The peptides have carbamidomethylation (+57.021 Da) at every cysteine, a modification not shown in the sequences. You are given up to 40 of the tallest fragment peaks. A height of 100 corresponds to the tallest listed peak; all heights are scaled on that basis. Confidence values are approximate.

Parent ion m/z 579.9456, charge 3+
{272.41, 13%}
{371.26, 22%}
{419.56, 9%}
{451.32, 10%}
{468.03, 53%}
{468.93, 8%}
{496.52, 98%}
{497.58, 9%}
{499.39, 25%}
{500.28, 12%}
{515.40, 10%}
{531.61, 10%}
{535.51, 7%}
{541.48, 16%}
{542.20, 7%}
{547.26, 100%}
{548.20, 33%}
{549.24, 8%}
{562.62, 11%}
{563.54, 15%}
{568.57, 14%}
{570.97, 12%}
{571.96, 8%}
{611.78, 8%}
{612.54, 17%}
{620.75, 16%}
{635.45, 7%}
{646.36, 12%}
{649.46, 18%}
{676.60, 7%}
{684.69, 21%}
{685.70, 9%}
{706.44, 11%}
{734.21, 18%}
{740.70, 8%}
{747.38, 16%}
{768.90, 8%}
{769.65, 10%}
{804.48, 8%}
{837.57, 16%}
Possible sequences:
- SLS[+79.9663]DYTGPPQLQVPR [0.60]
- S[+79.9663]LSDYTGPPQLQVPR [0.40]
The site of the modification is ambiguous.
Labelled peaks (best match):
{272.41, 13%} = y2
{371.26, 22%} = y3
{419.56, 9%} = y7++
{451.32, 10%} = unassigned
{468.03, 53%} = y8++
{468.93, 8%} = unassigned
{496.52, 98%} = y9++
{497.58, 9%} = unassigned
{499.39, 25%} = y4
{500.28, 12%} = unassigned
{515.40, 10%} = unassigned
{531.61, 10%} = unassigned
{535.51, 7%} = unassigned
{541.48, 16%} = unassigned
{542.20, 7%} = unassigned
{547.26, 100%} = unassigned
{548.20, 33%} = unassigned
{549.24, 8%} = unassigned
{562.62, 11%} = unassigned
{563.54, 15%} = unassigned
{568.57, 14%} = unassigned
{570.97, 12%} = unassigned
{571.96, 8%} = unassigned
{611.78, 8%} = unassigned
{612.54, 17%} = y5
{620.75, 16%} = unassigned
{635.45, 7%} = b12-H3PO4++
{646.36, 12%} = b5
{649.46, 18%} = b6-H3PO4
{676.60, 7%} = unassigned
{684.69, 21%} = b12++
{685.70, 9%} = unassigned
{706.44, 11%} = b7-H3PO4
{734.21, 18%} = b13++
{740.70, 8%} = y6
{747.38, 16%} = b6
{768.90, 8%} = unassigned
{769.65, 10%} = y13++
{804.48, 8%} = b7
{837.57, 16%} = y7

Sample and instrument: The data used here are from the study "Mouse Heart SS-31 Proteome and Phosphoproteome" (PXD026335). The sample under study is from Mus musculus. Proteins were cut into peptides with trypsin. Method used for fragmentation: CID. Fragment masses are of low resolution, good to about 0.5 m/z.